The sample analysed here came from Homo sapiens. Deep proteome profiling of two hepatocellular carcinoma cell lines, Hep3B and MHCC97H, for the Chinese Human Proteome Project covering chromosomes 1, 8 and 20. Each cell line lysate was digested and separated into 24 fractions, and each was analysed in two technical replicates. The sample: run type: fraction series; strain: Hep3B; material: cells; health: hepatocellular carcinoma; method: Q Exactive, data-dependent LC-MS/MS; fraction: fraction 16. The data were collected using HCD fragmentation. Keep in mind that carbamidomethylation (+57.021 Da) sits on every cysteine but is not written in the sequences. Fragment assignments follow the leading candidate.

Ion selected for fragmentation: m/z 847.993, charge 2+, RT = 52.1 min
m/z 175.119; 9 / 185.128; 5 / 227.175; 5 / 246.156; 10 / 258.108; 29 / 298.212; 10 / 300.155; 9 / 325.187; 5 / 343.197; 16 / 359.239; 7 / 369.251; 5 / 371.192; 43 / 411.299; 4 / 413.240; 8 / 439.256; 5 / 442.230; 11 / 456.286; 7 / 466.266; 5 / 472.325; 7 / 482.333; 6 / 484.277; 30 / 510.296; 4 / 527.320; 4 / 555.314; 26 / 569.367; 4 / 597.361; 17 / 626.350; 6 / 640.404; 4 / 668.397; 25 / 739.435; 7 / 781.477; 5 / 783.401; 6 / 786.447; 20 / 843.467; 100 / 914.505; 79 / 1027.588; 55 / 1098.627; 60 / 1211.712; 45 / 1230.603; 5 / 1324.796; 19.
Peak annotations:
175.119  y(1) +R
246.156  y(2) +A
359.239  y(3) +L
472.325  y(4) +L
786.447  y(7) +GQE
843.467  y(8) +G
914.505  y(9) +A
1027.588  y(10) +I
1098.627  y(11) +A
1211.712  y(12) +L
1324.796  y(13) +I
258.108  b(3) +ADA
371.192  b(4) +I
484.277  b(5) +I
597.361  b(6) +L
668.397  b(7) +A
781.477  b(8) +I
466.266  b(5)-18
343.197  a(4)
569.367  a(6)
640.404  a(7)
185.128  int(AI)
227.175  int(II)
298.212  int(AII)
300.155  int(DAI)
369.251  int(LAIA)
411.299  int(AIIL)
413.240  int(DAII)
Proposed peptide: ADAIILAIAGGQELLAR
Conf.: 99%
Close rivals: -
Elemental formula: C75H131N21O23; Share of listed intensity explained: 87%; Cleavages seen: 12 of 16; Protein's organism: Homo sapiens; Neutral mass: 1693.971 Da; Order not shown by the fragments: A1-A3, G11-E13